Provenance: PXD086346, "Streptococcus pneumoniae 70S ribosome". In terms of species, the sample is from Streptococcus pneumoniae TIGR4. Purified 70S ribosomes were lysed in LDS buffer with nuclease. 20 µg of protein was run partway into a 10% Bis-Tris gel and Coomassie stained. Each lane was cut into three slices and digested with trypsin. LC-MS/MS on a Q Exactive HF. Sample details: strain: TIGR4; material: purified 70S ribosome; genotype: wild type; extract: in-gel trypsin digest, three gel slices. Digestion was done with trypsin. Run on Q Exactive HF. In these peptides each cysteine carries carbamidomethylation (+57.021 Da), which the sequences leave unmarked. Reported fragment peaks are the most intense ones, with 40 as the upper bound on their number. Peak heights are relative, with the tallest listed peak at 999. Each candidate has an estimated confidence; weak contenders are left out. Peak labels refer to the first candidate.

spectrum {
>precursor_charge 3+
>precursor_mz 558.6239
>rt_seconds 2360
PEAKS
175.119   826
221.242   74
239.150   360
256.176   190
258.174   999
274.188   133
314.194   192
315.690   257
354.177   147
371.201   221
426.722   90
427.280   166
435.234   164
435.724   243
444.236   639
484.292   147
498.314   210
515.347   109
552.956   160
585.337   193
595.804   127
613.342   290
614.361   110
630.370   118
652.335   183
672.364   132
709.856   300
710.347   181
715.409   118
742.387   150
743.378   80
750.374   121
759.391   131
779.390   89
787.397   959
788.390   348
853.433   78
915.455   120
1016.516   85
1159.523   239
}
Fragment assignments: [(175.119, "y1"), (239.150, "b2-NH3"), (256.176, "b2"), (258.174, "y4++"), (314.194, "y2-NH3"), (315.690, "y5++"), (354.177, "b3-NH3"), (371.201, "b3"), (427.280, "y3-NH3"), (435.234, "y7-H2O++"), (435.724, "y7-NH3++"), (444.236, "y7++"), (484.292, "b4"), (498.314, "y4-NH3"), (515.347, "y4"), (552.956, "precursor-NH3+++"), (585.337, "b5"), (613.342, "y5-NH3"), (630.370, "y5"), (652.335, "y11++"), (672.364, "b6"), (709.856, "y12++"), (742.387, "y6-NH3"), (750.374, "b13++"), (779.390, "y13-NH3++"), (787.397, "b7"), (915.455, "b8"), (1159.523, "b10")]
Call: VRDLTSDQEDAIRR, 99%
PTMs: none
Share of listed intensity explained: 84%
Bonds covered: 10 of 13
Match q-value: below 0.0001
Protein match: Small ribosomal subunit protein uS13 (rpsM, P66392)
Residues whose order the peaks leave open: V1-R2, A11-R13